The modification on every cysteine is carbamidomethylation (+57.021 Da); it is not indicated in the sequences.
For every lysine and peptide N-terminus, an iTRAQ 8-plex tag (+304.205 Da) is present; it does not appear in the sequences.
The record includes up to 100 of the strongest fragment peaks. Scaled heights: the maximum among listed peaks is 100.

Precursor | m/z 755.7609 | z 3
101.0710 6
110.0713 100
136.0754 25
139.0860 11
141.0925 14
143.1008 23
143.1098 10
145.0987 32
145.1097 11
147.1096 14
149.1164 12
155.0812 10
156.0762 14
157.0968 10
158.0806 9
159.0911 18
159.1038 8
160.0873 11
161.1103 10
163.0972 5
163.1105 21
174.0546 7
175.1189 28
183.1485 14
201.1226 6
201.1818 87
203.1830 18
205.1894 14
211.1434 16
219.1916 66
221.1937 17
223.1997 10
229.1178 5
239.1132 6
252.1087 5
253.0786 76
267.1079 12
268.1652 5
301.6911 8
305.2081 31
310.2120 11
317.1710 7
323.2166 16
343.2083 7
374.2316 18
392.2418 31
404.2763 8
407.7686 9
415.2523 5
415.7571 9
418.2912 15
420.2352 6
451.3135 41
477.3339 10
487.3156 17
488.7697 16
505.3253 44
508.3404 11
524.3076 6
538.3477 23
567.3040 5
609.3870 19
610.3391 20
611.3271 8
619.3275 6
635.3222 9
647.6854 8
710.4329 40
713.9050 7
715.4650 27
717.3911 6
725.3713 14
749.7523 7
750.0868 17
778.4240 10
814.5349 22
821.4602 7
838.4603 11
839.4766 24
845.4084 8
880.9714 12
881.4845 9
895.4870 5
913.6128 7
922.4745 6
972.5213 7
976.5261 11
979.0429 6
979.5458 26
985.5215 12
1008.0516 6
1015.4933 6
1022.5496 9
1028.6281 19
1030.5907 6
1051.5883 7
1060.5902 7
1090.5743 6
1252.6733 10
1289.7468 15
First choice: SLPLVVDFNHETASK
Confidence in the match: secure
PTMs: only the fixed ones | Calculated monoisotopic mass: 2264.2626 Da | Precursor mass error: -0.8 ppm | Intensity explained: 35% | Measured neutral mass: 2264.261 Da | Termini: one end was not made by the enzyme | Order not fixed by the main ion series: P3-L4
Labelled peaks: H immonium = 110.0713, int. PLV = 310.2120, b1 = 392.2418, y5²⁺ = 420.2352, y1 = 451.3135, a2 = 477.3339, b2-H2O = 487.3156, y6²⁺ = 488.7697, b2 = 505.3253, int. PLVVD = 524.3076, y2 = 538.3477, y3 = 609.3870, y8²⁺ = 619.3275, y4 = 710.4329, b10²⁺ = 713.9050, b4 = 715.4650, p-H2O³⁺ = 749.7523, p-NH3³⁺ = 750.0868, b11²⁺ = 778.4240, b5 = 814.5349, y5-H2O = 821.4602, y5 = 839.4766, y13²⁺ = 880.9714, b6 = 913.6128, y6 = 976.5261, b7 = 1028.6281, y7 = 1090.5743, b9 = 1289.7468

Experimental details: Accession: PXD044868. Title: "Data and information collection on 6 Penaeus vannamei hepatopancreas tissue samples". The sample material stems from Penaeus vannamei. Experimental condition: material: hepatopancreas; treatment: white spot syndrome virus infection; time: 12 h post infection. Protease: trypsin. Instrument: Q Exactive HF.